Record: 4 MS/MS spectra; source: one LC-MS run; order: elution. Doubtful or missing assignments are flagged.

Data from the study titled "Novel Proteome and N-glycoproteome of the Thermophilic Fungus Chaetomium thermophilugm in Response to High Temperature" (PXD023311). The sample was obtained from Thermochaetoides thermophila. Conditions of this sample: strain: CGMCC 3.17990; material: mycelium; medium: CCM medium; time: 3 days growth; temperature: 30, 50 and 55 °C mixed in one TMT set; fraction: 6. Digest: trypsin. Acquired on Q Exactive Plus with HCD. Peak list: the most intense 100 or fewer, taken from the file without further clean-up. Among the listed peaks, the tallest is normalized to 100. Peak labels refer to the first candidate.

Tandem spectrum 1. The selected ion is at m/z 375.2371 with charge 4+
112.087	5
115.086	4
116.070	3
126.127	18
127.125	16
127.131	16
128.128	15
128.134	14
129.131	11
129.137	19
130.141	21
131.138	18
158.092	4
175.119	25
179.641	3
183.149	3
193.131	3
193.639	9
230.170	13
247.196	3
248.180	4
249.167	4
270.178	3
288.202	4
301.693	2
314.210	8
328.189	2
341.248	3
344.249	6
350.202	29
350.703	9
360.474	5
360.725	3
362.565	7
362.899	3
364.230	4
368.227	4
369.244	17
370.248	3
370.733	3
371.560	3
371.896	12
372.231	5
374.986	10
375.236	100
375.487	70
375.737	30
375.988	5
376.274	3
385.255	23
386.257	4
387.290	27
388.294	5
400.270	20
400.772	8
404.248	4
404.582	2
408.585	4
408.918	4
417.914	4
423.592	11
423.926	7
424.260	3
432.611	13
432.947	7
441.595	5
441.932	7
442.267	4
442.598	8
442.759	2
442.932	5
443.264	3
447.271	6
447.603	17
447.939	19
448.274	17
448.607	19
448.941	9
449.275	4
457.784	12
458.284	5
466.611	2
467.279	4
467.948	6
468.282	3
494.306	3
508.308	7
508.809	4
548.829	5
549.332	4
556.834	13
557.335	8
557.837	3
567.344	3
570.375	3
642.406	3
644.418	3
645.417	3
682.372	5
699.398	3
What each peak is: 175.119 -> y1, 288.202 -> y2, 385.255 -> y3, 193.131 -> y3 2+, 457.784 -> y5 2+, 508.308 -> y6 2+, 556.834 -> y7 2+, 371.560 -> y7 3+, 193.639 -> b1 2+, 371.896 -> b5 3+, 404.248 -> b6 3+, 158.092 -> y1-NH3, 368.227 -> y3-NH3, 567.344 -> b3-NH3, 548.829 -> b5-NH3 2+, 370.733 -> precursor-H2O 4+, 375.236 -> precursor 4+, 112.087 -> R-NH3 immonium, 230.170 -> whole tag, 126.127 -> reporter ion, 127.125 -> reporter ion, 127.131 -> reporter ion, 128.128 -> reporter ion, 128.134 -> reporter ion, 129.131 -> reporter ion, 129.137 -> reporter ion, 130.141 -> reporter ion, 131.138 -> reporter ion, 372.231 -> b5 3+ M+1, 375.487 -> precursor 4+ M+1, 375.737 -> precursor 4+ M+2, 375.988 -> precursor 4+ M+3, 386.257 -> y3 M+1, 404.582 -> b6 3+ M+1, 458.284 -> y5 2+ M+1, 508.809 -> y6 2+ M+1, 549.332 -> b5-NH3 2+ M+1, 557.335 -> y7 2+ M+1, 557.837 -> y7 2+ M+2
Best match: [+229.1629]-RPTD[+57.0215]K[+229.1629]PLR (prob. 0.65)
Observed mass: 1496.919 Da

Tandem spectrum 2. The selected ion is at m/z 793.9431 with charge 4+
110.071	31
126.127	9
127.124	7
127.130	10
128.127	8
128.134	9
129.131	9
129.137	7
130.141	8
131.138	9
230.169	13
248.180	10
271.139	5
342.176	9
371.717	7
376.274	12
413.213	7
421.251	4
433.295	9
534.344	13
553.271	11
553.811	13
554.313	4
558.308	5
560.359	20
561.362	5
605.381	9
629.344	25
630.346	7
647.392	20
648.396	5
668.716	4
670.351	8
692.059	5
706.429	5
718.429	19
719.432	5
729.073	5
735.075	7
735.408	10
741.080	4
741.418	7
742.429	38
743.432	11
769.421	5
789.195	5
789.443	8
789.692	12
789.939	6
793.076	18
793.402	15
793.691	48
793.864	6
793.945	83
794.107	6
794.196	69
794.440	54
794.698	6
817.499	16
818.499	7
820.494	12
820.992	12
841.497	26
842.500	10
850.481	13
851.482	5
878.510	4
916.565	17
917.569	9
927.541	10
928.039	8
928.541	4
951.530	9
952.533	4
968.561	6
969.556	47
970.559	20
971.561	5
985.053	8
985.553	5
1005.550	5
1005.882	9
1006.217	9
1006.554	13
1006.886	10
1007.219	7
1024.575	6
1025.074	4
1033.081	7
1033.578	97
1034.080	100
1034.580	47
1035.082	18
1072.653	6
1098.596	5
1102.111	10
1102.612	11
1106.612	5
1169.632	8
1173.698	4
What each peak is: 376.274 -> y1, 433.295 -> y2, 534.344 -> y3, 605.381 -> y4, 706.429 -> y5, 850.481 -> y7, 951.530 -> y8, 1098.596 -> y9, 1169.632 -> y10, 820.494 -> y12 2+, 927.541 -> y14 2+, 985.053 -> y15 2+, 1033.578 -> y16 2+, 1102.111 -> y17 2+, 735.075 -> y17 3+, 558.308 -> b4, 629.344 -> b5, 742.429 -> b6, 841.497 -> b7, 969.556 -> b8, 1106.612 -> b9, 553.811 -> b9 2+, 692.059 -> b16 3+, 741.080 -> b17 3+, 1024.575 -> y16-H2O 2+, 789.195 -> precursor-H2O 4+, 789.443 -> precursor-NH3 4+, 793.691 -> precursor 4+, 271.139 -> int AGAA, 110.071 -> H immonium, 230.169 -> whole tag, 126.127 -> reporter ion, 127.124 -> reporter ion, 127.130 -> reporter ion, 128.127 -> reporter ion, 128.134 -> reporter ion, 129.131 -> reporter ion, 129.137 -> reporter ion, 130.141 -> reporter ion, 131.138 -> reporter ion, 554.313 -> b9 2+ M+1, 630.346 -> b5 M+1, 735.408 -> y17 3+ M+1, 741.418 -> b17 3+ M+1, 743.432 -> b6 M+1, 789.692 -> precursor-NH3 4+ M+1, 789.939 -> precursor-NH3 4+ M+2, 793.945 -> precursor 4+ M+1, 794.196 -> precursor 4+ M+2, 794.440 -> precursor 4+ M+3, 820.992 -> y12 2+ M+1, 842.500 -> b7 M+1, 851.482 -> y7 M+1, 928.039 -> y14 2+ M+1, 928.541 -> y14 2+ M+2, 952.533 -> y8 M+1, 970.559 -> b8 M+1, 971.561 -> b8 M+2, 985.553 -> y15 2+ M+1, 1025.074 -> y16-H2O 2+ M+1, 1034.080 -> y16 2+ M+1, 1034.580 -> y16 2+ M+2, 1035.082 -> y16 2+ M+3, 1102.612 -> y17 2+ M+1
Best match: [+229.1629]-EAGAALVQHPDVDK[+229.1629]IAFTGSTATGK[+229.1629] via the M+1 peak (prob. 0.99)
Formula: C132[13C]12H234N33[15N]3O43
Organism: Chaetomium thermophilum
Observed mass: 3171.743 Da (M+1 peak)

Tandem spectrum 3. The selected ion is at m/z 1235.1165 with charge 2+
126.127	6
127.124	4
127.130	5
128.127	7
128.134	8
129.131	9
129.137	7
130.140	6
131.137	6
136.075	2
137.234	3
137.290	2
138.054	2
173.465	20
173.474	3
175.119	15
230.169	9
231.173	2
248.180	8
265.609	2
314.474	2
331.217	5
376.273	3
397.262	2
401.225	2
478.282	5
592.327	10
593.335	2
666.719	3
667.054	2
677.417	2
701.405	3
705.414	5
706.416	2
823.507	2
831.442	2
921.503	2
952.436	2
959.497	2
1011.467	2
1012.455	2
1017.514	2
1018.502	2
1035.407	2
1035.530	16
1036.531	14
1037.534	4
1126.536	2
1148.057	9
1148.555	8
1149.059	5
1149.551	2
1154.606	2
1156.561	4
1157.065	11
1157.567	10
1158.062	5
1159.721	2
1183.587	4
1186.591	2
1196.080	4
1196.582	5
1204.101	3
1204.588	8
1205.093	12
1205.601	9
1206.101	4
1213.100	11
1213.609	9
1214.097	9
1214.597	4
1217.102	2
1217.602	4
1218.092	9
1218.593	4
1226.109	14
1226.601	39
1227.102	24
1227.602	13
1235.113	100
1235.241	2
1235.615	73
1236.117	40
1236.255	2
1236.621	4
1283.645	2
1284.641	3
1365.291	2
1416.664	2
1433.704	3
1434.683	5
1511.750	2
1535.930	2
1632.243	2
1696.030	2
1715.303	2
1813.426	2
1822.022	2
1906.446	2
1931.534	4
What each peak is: 175.119 -> y1, 701.405 -> y5, 959.497 -> y7, 1433.704 -> y11, 331.217 -> b1, 478.282 -> b2, 592.327 -> b3, 705.414 -> b4, 1035.530 -> b7, 1283.645 -> b9, 1416.664 -> y11-NH3, 1017.514 -> b7-H2O, 1018.502 -> b7-NH3, 677.417 -> a4, 1226.109 -> precursor-NH3 2+, 230.169 -> whole tag, 126.127 -> reporter ion, 127.124 -> reporter ion, 127.130 -> reporter ion, 128.127 -> reporter ion, 128.134 -> reporter ion, 129.131 -> reporter ion, 129.137 -> reporter ion, 130.140 -> reporter ion, 131.137 -> reporter ion, 231.173 -> whole tag M+1, 593.335 -> b3 M+1, 706.416 -> b4 M+1, 1036.531 -> b7 M+1, 1037.534 -> b7 M+2, 1226.601 -> precursor-NH3 2+ M+1, 1227.102 -> precursor-NH3 2+ M+2, 1227.602 -> precursor-NH3 2+ M+3, 1284.641 -> b9 M+1
Best match: [+229.1629]-TFNITNDFTPEEEEQIRR via the M+1 peak (prob. 0.98)
Formula: C104[13C]4H167N28[15N]O37
Organism: Chaetomium thermophilum
Observed mass: 2468.218 Da (M+1 peak)

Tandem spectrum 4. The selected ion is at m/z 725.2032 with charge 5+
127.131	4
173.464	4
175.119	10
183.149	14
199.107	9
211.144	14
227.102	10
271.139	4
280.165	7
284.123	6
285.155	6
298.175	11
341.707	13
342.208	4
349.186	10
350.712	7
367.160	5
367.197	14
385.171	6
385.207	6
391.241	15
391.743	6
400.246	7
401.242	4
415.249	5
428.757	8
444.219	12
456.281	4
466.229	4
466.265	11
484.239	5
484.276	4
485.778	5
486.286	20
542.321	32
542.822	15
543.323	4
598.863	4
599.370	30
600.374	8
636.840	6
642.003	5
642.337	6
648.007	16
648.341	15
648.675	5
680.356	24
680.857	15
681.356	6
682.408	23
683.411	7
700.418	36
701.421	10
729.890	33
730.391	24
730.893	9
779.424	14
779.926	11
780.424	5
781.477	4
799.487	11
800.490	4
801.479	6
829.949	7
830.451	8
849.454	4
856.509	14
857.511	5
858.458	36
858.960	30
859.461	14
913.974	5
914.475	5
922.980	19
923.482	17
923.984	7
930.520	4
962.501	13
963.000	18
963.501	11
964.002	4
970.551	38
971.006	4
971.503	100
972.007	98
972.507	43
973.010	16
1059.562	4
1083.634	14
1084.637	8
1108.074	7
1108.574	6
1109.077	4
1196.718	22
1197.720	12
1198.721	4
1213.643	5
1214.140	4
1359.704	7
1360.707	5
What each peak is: 175.119 -> y1, 444.219 -> y4, 801.479 -> y5, 401.242 -> y5 2+, 930.520 -> y6, 1059.562 -> y7, 636.840 -> y9 2+, 1359.704 -> y10, 680.356 -> y10 2+, 729.890 -> y11 2+, 779.424 -> y12 2+, 829.949 -> y13 2+, 858.458 -> y14 2+, 922.980 -> y15 2+, 971.503 -> y16 2+, 648.007 -> y16 3+, 1108.074 -> y19 2+, 415.249 -> b2, 486.286 -> b3, 599.370 -> b4, 700.418 -> b5, 799.487 -> b6, 856.509 -> b7, 970.551 -> b8, 1083.634 -> b9, 1196.718 -> b10, 849.454 -> y14-H2O 2+, 913.974 -> y15-H2O 2+, 962.501 -> y16-H2O 2+, 963.000 -> y16-NH3 2+, 682.408 -> b5-H2O, 781.477 -> b6-H2O, 183.149 -> int LP-CO, 199.107 -> int PE-CO, 211.144 -> int LP, 227.102 -> int PE, 271.139 -> int VGN, 280.165 -> int PLS-H2O, 284.123 -> int PEG, 285.155 -> int GNI, 298.175 -> int PLS, 385.171 -> int PEGT, 385.207 -> int PLSS, 484.239 -> int PEGTV, 484.276 -> int PLSSV, 127.131 -> reporter ion, 600.374 -> b4 M+1, 648.341 -> y16 3+ M+1, 648.675 -> y16 3+ M+2, 680.857 -> y10 2+ M+1, 681.356 -> y10 2+ M+2, 683.411 -> b5-H2O M+1, 701.421 -> b5 M+1, 730.391 -> y11 2+ M+1, 730.893 -> y11 2+ M+2, 779.926 -> y12 2+ M+1, 780.424 -> y12 2+ M+2, 800.490 -> b6 M+1, 830.451 -> y13 2+ M+1, 857.511 -> b7 M+1, 858.960 -> y14 2+ M+1, 859.461 -> y14 2+ M+2, 914.475 -> y15-H2O 2+ M+1, 923.482 -> y15 2+ M+1, 923.984 -> y15 2+ M+2, 963.501 -> y16-NH3 2+ M+1, 964.002 -> y16-NH3 2+ M+2, 972.007 -> y16 2+ M+1, 972.507 -> y16 2+ M+2, 973.010 -> y16 2+ M+3, 1084.637 -> b9 M+1, 1108.574 -> y19 2+ M+1, 1109.077 -> y19 2+ M+2, 1197.720 -> b10 M+1, 1198.721 -> b10 M+2, 1360.707 -> y10 M+1
Best match: [+229.1629]-NAALTVGNILPLSSVPEGTVVSNVEEK[+229.1629]PGDR via the M+1 peak (prob. 0.99)
Formula: C152[13C]8H268N40[15N]2O52
Organism: Chaetomium thermophilum
Observed mass: 3620.980 Da (M+1 peak)